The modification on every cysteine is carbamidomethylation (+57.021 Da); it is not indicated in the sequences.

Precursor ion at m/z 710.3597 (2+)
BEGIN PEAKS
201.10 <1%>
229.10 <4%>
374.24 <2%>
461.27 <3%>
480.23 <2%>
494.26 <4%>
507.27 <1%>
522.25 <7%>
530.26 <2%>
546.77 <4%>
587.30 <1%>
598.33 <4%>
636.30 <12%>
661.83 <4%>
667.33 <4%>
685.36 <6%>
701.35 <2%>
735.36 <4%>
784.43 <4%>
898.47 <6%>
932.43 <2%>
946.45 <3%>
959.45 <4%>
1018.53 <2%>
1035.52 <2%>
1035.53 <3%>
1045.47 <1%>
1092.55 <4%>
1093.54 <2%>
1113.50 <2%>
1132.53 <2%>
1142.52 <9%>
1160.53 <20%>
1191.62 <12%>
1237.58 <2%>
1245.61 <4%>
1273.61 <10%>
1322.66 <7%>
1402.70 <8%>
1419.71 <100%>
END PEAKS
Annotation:
374.24	y3 +NIK
461.27	y4 +S
598.33	y5 +H
685.36	y6 +S
784.43	y7 +V
898.47	y8 +N
1035.53	y9 +H
1092.55	y10 +G
546.77	y10++
1191.62	y11 +V
1322.66	y12 +M
661.83	y12++
229.10	b2 +PM
522.25	b5 +VGH
636.30	b6 +N
735.36	b7 +V
959.45	b9 +SH
480.23	b9++
1160.53	b11 +SN
1273.61	b12 +I
587.30	y11-H2O++
1142.52	b11-H2O
201.10	a2
494.26	a5
1132.53	a11
1245.61	a12
701.35	prec-H2O++
1419.71	prec
Sequences that fit:
1. PMVGHNVSHSNIK (prob. 0.99)
Modifications: none; Formula: C60H98N20O18S; Monoisotopic mass: 1418.7089 Da; Error: -2.8 ppm; Protein: Large ribosomal subunit protein bL28 (rpmB, B8H0R5); Residues: 12-24; Protein's organism: Caulobacter vibrioides; Neutral mass: 1418.705 Da; Specificity: one end was not made by the enzyme; Order not shown by the fragments: none

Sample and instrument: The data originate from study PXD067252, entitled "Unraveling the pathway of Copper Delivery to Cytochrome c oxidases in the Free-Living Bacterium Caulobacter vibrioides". Biological source: Caulobacter vibrioides NA1000. Proteins were digested with trypsin. Run on timsTOF Pro.